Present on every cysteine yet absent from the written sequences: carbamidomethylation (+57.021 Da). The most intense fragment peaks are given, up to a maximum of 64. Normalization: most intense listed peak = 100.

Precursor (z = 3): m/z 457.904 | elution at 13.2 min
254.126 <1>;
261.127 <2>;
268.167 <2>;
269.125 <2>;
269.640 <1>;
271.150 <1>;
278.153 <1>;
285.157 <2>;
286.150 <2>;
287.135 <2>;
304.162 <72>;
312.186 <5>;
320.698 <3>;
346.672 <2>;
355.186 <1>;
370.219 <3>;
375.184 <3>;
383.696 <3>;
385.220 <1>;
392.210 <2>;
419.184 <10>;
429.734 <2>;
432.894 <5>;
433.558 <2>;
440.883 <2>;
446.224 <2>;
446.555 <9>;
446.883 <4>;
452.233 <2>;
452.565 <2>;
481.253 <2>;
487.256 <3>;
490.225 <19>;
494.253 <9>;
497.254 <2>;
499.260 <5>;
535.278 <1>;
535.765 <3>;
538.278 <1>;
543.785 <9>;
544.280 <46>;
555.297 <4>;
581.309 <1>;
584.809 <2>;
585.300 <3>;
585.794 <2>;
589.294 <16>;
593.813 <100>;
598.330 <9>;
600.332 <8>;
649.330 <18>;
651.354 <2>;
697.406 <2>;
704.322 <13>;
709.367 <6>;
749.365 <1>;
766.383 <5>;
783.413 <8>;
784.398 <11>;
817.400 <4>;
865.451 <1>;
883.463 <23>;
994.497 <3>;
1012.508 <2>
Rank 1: GQVNRIDVADER (confident, 99%)
Molecular formula: C55H94N20O21
Monoisotopic mass: 1370.6902 Da
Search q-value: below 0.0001
Taxon: Myxococcus xanthus
Matched peaks: 269.640 [b(5)-NH3++] | 271.150 [int(NR)] | 278.153 [b(5)++] | 285.157 [b(3)] | 286.150 [y(2)-H2O] | 287.135 [y(2)-NH3] | 304.162 [y(2)] | 370.219 [int(VNR)] | 383.696 [b(7)-NH3++] | 385.220 [int(RID)] | 392.210 [b(7)++] | 419.184 [y(3)] | 452.233 [p-NH3+++] | 452.565 [p-NH3+++ isotope] | 487.256 [y(8)++] | 490.225 [y(4)] | 499.260 [int(NRID)] | 535.278 [y(9)-H2O++] | 535.765 [y(9)-NH3++] | 538.278 [b(5)-NH3] | 544.280 [y(9)++] | 555.297 [b(5)] | 584.809 [y(10)-H2O++] | 585.300 [y(10)-NH3++] | 589.294 [y(5)] | 593.813 [y(10)++] | 649.330 [y(11)-NH3++] | 651.354 [b(6)-NH3] | 704.322 [y(6)] | 766.383 [b(7)-NH3] | 783.413 [b(7)] | 817.400 [y(7)] | 865.451 [b(8)-NH3]

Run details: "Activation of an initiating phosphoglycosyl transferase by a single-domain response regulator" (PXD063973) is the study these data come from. Sample species: Myxococcus xanthus DK 1622. Recorded for this sample: strain: DK1622 background; material: cells. Proteins were subjected to digestion with trypsin. Fragment spectra were generated by HCD and measured on Orbitrap Exploris 480.